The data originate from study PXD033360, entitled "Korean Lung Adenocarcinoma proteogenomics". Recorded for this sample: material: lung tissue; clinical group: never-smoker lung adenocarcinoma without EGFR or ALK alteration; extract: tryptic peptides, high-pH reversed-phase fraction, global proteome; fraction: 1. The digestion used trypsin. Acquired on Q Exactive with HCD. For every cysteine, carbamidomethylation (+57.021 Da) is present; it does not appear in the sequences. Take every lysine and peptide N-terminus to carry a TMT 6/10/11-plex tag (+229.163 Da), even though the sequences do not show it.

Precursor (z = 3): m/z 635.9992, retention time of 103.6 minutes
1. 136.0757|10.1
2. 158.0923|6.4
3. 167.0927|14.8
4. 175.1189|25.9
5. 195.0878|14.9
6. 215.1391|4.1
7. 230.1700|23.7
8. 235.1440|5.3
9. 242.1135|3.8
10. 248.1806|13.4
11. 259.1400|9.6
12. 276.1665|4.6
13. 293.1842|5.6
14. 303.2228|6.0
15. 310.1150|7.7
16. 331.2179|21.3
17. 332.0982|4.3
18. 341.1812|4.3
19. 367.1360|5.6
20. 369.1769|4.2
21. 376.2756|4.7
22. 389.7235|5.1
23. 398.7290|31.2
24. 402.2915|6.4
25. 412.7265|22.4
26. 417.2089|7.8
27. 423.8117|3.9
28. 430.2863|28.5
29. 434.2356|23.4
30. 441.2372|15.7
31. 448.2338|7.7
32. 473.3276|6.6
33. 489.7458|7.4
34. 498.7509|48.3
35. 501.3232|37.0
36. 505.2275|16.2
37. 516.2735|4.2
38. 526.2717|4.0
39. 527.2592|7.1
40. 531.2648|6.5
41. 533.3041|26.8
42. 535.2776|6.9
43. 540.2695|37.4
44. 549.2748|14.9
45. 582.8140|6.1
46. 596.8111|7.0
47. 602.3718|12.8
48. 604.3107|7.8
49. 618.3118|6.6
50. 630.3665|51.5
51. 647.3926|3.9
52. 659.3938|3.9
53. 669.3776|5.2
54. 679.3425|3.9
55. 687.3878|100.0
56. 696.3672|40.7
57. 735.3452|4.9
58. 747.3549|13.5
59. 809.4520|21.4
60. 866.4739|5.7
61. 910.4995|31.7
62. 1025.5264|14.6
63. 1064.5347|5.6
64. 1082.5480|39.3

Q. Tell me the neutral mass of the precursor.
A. With 1.00728 as the proton mass, (m/z − 1.00728) × 3 = 1904.976 Da.

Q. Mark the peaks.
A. b(5) at 687.3878, b(4) at 630.3665, b(8)++ at 498.7509, y(6) at 696.3672, y(10) at 1082.5480, b(9)-H2O++ at 540.2695, b(3) at 501.3232, y(8) at 910.4995, b(2) at 430.2863, y(5) at 533.3041, y(1) at 175.1189, whole tag at 230.1700, y(4) at 434.2356, b(6)++ at 412.7265, y(7) at 809.4520, b(1) at 331.2179, b(7)++ at 441.2372, b(9)++ at 549.2748, int GH at 195.0878, int GH-CO at 167.0927, y(9) at 1025.5264, a(4) at 602.3718, Imm-Y at 136.0757, y(2)-NH3 at 259.1400, y(4)-NH3 at 417.2089, int HGD at 310.1150, b(8)-H2O++ at 489.7458, b(10)-H2O++ at 596.8111, a(3) at 473.3276, y(1)-NH3 at 158.0923, a(2) at 402.2915, a(1) at 303.2228, int GHGD at 367.1360, y(10)-H2O at 1064.5347, b(5)-H2O at 669.3776, y(2) at 276.1665, y(5)-NH3 at 516.2735, int TL at 215.1391, a(5) at 659.3938, y(6)-NH3 at 679.3425

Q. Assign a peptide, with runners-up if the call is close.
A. TVAEGHGDTLYVGTTR
Match confidence: 99%
Lower-ranked matches: -

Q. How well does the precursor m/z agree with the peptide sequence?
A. The theoretical value, m/z 636.0004, yields a relative error of -2.0 ppm.

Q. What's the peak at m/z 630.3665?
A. Peak m/z 630.3665 -> b(4): the first 4 residues (TVAE), charge 1+.

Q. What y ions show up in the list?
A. y1, y2, y4, y5, y6, y7, y8, y9 and y10.